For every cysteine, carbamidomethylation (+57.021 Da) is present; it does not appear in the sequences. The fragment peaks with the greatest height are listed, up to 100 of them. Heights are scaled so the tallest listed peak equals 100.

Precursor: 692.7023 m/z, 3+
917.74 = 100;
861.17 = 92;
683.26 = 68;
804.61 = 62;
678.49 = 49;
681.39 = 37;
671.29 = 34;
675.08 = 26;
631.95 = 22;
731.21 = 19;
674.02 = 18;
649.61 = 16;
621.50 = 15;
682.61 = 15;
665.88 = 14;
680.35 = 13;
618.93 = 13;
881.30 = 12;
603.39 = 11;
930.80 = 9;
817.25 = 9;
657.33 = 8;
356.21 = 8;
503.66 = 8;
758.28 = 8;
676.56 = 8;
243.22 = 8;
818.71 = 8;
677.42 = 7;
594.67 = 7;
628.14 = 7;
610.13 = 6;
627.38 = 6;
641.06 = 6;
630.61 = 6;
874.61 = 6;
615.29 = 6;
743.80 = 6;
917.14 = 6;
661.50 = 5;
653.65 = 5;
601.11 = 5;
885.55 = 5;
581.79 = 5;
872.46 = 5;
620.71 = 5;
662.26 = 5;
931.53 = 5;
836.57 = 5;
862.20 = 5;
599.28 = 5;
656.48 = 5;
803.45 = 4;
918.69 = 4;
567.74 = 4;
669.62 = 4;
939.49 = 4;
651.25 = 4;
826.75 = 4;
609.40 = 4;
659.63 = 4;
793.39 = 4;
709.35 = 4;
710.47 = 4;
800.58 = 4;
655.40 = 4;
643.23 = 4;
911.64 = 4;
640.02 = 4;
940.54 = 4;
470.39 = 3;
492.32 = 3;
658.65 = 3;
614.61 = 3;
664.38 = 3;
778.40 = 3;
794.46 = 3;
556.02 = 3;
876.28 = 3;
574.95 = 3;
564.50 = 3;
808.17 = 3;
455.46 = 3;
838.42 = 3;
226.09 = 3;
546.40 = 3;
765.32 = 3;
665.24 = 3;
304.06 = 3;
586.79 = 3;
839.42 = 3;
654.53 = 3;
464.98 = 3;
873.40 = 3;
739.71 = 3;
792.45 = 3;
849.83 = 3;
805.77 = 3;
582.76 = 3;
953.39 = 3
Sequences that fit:
1) AK[+43.0058]IIFVVGGPGSGKGTQCEK: possible
2) [+43.0058]-AKIIFVVGGPGSGKGTQCEK: unlikely
Positional isomers that this scan does not fully resolve.
Taxon: Mus musculus
Fragment assignments for the leading candidate: 243.22 (b(2)) | 356.21 (b(3)) | 603.39 (y(12)++) | 631.95 (y(13)++) | 681.39 (y(14)++) | 731.21 (y(15)++) | 804.61 (y(16)++) | 861.17 (y(17)++) | 917.74 (y(18)++)

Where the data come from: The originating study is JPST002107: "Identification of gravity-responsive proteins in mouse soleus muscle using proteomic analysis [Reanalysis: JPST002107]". The origin of the sample is Mus musculus. Enzyme used for proteolysis: trypsin. Instrument and fragmentation method: LTQ Orbitrap Elite, CID. Fragment m/z values are accurate only to about 0.5.